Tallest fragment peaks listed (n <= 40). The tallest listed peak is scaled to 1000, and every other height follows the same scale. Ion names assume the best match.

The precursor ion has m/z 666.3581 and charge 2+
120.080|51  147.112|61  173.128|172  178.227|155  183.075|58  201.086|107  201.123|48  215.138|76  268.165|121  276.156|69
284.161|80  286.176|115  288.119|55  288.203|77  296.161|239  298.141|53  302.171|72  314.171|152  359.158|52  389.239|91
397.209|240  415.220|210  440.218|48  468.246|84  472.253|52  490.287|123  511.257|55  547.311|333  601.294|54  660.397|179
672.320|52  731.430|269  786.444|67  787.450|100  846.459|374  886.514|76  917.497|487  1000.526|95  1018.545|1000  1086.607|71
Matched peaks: 147.11 y1; 276.16 y2; 389.24 y3; 490.29 y4; 547.31 y5; 660.40 y6; 731.43 y7; 846.46 y8; 917.50 y9; 1018.55 y10; 201.09 b2; 314.17 b3; 415.22 b4; 672.32 b7; 1000.53 y10-H2O; 183.08 b2-H2O; 296.16 b3-H2O; 397.21 b4-H2O; 468.25 b5-H2O; 286.18 a3; 173.13 internal SI-CO; 201.12 internal SI; 215.14 internal IT; 284.16 internal SIT-H2O; 288.12 internal TAD; 302.17 internal SIT; 359.16 internal TADA
Likeliest peptide: (+42.01)-ASITADALGTLEK, very strong, 99%
Monoisotopic mass: 1330.6980 Da
Precursor error: +2.7 ppm
Share of listed intensity explained: 83%
Bonds covered: 11 of 12
Protein: Glycerol-3-phosphate dehydrogenase [NAD(+)] (T1UMM2)
Residues: 2-14
Neutral mass: 1330.702 Da
Residues the ladder does not order: A1-S2

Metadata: Origin (species): Pyropia haitanensis. Freeze-dried thalli lysed in SDT buffer, acetone-precipitated, trypsin-digested, desalted; peptides fractionated and analysed by nano-LC (Easy-nLC 1200, PepMap C18) MS/MS on an Orbitrap Fusion Lumos; label-free quantification. Sample details: material: thalli; treatment: hydrated (control). For digestion, trypsin was used. For these measurements the instrument was Orbitrap Fusion Lumos and fragmentation was done by HCD.